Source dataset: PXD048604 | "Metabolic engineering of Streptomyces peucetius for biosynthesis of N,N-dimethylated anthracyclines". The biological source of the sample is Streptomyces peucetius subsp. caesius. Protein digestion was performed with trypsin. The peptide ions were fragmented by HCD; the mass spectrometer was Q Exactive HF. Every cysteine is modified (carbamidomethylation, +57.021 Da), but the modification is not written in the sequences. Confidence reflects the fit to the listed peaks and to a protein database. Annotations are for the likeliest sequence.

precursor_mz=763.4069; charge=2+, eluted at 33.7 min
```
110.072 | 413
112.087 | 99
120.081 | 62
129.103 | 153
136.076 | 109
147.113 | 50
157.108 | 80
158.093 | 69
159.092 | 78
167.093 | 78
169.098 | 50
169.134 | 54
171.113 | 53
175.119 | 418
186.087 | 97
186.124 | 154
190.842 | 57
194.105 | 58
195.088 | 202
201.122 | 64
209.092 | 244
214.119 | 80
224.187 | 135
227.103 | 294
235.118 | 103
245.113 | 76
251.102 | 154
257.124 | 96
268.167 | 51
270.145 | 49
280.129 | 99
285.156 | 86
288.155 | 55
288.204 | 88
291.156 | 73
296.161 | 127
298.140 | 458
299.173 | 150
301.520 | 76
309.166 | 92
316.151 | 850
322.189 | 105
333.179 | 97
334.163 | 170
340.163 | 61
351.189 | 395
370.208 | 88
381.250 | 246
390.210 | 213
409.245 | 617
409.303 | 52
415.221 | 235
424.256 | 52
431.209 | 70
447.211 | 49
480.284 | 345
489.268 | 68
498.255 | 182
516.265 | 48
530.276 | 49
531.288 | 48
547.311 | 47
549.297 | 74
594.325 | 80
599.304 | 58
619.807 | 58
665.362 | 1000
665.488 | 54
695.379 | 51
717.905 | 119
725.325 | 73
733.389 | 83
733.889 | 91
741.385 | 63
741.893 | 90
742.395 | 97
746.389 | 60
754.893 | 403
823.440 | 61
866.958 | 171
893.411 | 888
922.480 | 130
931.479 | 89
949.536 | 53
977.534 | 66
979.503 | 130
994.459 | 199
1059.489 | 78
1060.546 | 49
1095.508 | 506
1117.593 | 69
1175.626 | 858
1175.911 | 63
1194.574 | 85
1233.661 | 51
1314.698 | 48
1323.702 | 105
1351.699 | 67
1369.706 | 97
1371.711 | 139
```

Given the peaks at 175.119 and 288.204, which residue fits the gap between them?
The residue mass of leucine or isoleucine (L/I) is 113.084, which matches the gap of 113.085.

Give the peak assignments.
1175.63 -> y(10) | 175.12 -> y(1) | 110.07 -> imm H | 754.89 -> precursor-17(2+) | 351.19 -> b(3) | 195.09 -> b(2) | 334.16 -> b(3)-17 | 1371.71 -> y(12)-17 | 979.50 -> y(8) | 922.48 -> y(7) | 136.08 -> imm Y | 1323.70 -> a(12) | 112.09 -> imm R-17 | 333.18 -> b(3)-18 | 288.20 -> y(2) | 157.11 -> y(1)-18 | 167.09 -> a(2) | 158.09 -> y(1)-17 | 489.27 -> b(9)(2+) | 1351.70 -> b(12) | 977.53 -> b(9) | 619.81 -> b(11)(2+) | 949.54 -> a(9) | 1314.70 -> y(11)-17 | 547.31 -> b(5)

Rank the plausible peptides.
HGRPVGPYLTCLR (0.99)

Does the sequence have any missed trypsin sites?
None present.

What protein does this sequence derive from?
PadR family transcriptional regulator (OGH68_01325, A0ABY6I3A6), residues 148 to 160.

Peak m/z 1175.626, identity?
You are looking at y(10) at m/z 1175.626, which corresponds to the last 10 residues (PVGPYLTCLR), charge 1+.

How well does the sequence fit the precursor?
A theoretical m/z of 763.4065 puts the error at +0.6 ppm.